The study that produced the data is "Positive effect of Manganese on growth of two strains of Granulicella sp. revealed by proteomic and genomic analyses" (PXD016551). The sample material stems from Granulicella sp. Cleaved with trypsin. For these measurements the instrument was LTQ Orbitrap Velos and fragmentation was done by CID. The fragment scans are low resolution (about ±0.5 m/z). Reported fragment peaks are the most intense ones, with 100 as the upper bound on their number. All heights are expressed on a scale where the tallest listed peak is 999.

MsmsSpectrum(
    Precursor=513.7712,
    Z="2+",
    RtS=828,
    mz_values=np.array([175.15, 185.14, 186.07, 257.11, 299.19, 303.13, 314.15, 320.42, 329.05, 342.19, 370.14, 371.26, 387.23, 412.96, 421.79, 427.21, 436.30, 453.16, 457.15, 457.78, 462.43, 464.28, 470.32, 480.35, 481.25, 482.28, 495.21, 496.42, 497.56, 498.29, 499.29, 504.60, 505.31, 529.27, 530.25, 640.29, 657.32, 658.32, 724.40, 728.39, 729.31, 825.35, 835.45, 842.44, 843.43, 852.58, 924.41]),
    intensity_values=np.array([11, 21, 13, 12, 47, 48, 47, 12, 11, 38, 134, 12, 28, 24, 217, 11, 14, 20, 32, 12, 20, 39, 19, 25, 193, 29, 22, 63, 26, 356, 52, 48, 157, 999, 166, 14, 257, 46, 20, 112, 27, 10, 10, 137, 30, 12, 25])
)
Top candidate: SLEGK[Methyl]GHER
Est. probability: 45%
Could also be: SLE[Methyl]GKGHER, probability 20%; SLEGKGHE[Methyl]R, probability 15%; something else, probability 20%
Protein: Chromosome partition protein Smc (smc, A0A7W7ZFD5); Protein positions: 802-810
Peaks accounted for for the leading candidate:
175.15	y1
387.23	b4
480.35	y4-H2O
481.25	y4-NH3
482.28	y4-NH3 isotope
498.29	y4
499.29	y4 isotope
529.27	b5
530.25	b5 isotope